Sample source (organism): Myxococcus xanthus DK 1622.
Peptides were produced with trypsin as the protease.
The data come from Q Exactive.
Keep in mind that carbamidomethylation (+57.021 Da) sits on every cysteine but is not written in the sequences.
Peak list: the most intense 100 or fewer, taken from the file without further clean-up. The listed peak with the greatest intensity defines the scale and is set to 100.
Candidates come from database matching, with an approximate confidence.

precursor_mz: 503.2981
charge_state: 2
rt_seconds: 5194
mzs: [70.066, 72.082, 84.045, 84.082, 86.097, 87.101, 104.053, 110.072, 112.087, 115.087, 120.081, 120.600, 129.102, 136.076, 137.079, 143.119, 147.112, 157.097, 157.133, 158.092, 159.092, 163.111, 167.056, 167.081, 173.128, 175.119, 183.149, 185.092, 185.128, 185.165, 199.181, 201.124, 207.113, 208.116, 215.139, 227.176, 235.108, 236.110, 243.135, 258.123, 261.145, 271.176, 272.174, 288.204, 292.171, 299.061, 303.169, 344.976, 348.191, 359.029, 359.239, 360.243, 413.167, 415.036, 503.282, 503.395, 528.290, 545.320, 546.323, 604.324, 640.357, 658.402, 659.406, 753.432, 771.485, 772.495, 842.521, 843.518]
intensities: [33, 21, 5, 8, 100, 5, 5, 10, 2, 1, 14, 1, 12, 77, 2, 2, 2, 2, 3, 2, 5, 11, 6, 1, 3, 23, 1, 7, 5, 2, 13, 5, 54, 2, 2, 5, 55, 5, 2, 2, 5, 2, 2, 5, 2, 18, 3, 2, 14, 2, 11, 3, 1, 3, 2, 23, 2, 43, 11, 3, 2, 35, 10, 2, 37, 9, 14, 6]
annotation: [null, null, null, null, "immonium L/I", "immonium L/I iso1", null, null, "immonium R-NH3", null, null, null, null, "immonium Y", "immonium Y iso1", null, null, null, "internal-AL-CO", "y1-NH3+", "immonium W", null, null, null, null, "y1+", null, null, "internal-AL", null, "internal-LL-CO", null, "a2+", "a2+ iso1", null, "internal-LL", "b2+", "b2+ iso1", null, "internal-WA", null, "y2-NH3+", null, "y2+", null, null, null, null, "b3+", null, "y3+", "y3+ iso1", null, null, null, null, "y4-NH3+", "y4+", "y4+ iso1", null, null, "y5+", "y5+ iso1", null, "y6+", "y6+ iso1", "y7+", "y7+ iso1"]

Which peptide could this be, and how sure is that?
- YALLWALR (very strong, 99%)

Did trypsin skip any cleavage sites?
Zero missed sites.

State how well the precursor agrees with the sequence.
Compared with the calculated m/z (503.2976), the error amounts to +0.9 ppm.

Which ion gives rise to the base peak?
m/z 86.097 is assigned as immonium L/I, that is, the immonium ion of leucine or isoleucine.

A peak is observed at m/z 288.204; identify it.
The peak at m/z 288.204 comes from y2+, that is, the last 2 residues (LR), charge 1+.